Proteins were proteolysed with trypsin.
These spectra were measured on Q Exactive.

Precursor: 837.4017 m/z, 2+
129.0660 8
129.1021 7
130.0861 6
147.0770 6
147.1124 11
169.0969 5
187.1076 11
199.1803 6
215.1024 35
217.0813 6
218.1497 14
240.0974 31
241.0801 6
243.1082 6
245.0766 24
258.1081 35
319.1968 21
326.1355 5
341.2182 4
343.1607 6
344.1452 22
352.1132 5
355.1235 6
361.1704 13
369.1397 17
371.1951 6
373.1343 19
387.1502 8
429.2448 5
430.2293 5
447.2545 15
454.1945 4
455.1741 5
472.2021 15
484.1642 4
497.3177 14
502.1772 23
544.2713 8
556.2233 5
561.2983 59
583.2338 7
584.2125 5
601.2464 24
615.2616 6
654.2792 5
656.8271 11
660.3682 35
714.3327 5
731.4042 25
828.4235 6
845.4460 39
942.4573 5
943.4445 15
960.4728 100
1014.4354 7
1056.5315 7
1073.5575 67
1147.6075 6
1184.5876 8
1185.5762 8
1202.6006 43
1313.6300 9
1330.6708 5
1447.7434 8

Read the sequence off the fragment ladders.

For precursor m/z 837.4017 and charge 2+: neutral mass 1672.789 Da.

Beginning at water plus a proton (19.018), read the y ions from the C-terminus:
y1 147.1124: +128.0946 = K
y2 218.1497: +71.0373 = A
y3 319.1968: +101.0471 = T
y4 447.2545: +128.0577 = Q
y5 561.2983: +114.0438 = N
y6 660.3682: +99.0699 = V
y7 731.4042: +71.0360 = A
y8 845.4460: +114.0418 = N
y9 960.4728: +115.0268 = D
y10 1073.5575: +113.0847 = L/I
y11 1202.6006: +129.0431 = E
Whole peptide (MH+) minus the last y ion: 471.20 = an open gap

b ions read from the N-terminal end; the starting point is a proton (1.007):
b2 215.1024: +214.0951 = possibly D + V
b3 344.1452: +129.0428 = E
b4 472.2021: +128.0569 = Q
b5 601.2464: +129.0443 = E
b6 714.3327: +113.0863 = L/I
b 1014.4354: +300.1027 = possibly H + Y, or N + W

Partial sequence: <214.0951>EQELDNAVNQTAK. L is written for L/I.

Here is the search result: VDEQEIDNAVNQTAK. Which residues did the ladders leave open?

- VD: calculated 214.095, observed 214.0951
Whole peptide: calculated 1672.790 Da, measured 1672.789.

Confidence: very high, 99%
Interpreted peaks: 129.1021 y1-H2O; 130.0861 y1-NH3; 147.1124 y1; 187.1076 a2; 215.1024 b2; 217.0813 int(DE-CO); 218.1497 y2; 240.0974 int(EQ-H2O); 243.1082 int(NQ); 245.0766 int(DE); 258.1081 int(EQ); 319.1968 y3; 326.1355 b3-H2O; 343.1607 int(IDN); 344.1452 b3; 355.1235 int(DEQ-H2O); 369.1397 int(EQE-H2O); 371.1951 int(QEI); 373.1343 int(DEQ); 387.1502 int(EQE); 429.2448 y4-H2O; 430.2293 y4-NH3; 447.2545 y4; 454.1945 b4-H2O; 455.1741 b4-NH3; 472.2021 b4; 502.1772 int(DEQE); 544.2713 y5-NH3; 561.2983 y5; 583.2338 b5-H2O; 601.2464 b5; 656.8271 y12-H2O 2+; 660.3682 y6; 714.3327 b6; 731.4042 y7; 828.4235 y8-NH3; 845.4460 y8; 942.4573 y9-H2O; 943.4445 y9-NH3; 960.4728 y9; 1014.4354 b9; 1056.5315 y10-NH3; 1073.5575 y10; 1184.5876 y11-H2O; 1185.5762 y11-NH3; 1202.6006 y11; 1313.6300 y12-NH3